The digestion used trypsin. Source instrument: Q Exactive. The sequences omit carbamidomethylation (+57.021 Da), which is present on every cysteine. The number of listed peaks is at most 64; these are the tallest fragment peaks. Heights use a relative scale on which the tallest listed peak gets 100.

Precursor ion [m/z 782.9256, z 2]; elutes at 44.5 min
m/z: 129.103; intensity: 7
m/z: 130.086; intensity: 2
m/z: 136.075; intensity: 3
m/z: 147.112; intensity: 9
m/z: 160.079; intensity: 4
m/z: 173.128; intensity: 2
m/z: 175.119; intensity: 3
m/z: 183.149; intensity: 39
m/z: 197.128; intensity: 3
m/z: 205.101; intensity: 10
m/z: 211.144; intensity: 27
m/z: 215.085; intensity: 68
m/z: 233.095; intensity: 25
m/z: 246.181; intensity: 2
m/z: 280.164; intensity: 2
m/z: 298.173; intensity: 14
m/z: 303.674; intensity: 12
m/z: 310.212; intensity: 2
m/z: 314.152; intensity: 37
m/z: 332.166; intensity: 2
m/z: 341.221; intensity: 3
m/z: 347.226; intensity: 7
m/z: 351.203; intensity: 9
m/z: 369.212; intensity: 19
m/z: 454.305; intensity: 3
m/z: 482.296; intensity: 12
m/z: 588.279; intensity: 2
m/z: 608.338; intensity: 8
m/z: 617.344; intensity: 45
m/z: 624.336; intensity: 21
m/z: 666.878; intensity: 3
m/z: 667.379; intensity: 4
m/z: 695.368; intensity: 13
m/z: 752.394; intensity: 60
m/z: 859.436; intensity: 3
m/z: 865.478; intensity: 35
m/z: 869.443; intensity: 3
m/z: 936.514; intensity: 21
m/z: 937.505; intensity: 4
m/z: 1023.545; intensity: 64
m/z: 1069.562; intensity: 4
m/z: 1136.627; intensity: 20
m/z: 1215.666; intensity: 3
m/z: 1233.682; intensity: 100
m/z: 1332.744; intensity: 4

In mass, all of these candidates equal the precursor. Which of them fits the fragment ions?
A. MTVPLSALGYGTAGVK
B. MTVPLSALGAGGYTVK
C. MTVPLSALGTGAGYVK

B: MTVPLSALGAGGYTVK.

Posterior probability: 99%
Peaks accounted for: 1233.682 is y13 | 215.085 is b2-H2O | 1023.545 is y11 | 752.394 is y8 | 617.344 is y13^2 | 183.149 is internal PL-CO | 314.152 is b3-H2O | 865.478 is y9 | 211.144 is internal PL | 233.095 is b2 | 936.514 is y10 | 624.336 is y6 | 1136.627 is y12 | 369.212 is internal PLSA | 298.173 is internal TVP | 695.368 is y7 | 482.296 is internal PLSAL | 205.101 is a2 | 147.112 is y1 | 608.338 is y13-H2O^2 | 129.103 is y1-H2O | 347.226 is y3 | 1332.744 is y14 | 667.379 is y14^2 isotope | 666.878 is y14^2 | 1215.666 is y13-H2O | 136.075 is imm(Y) | 197.128 is internal VP | 332.166 is b3 | 130.086 is y1-NH3 | 246.181 is y2 | 280.164 is internal TVP-H2O | 310.212 is internal VPL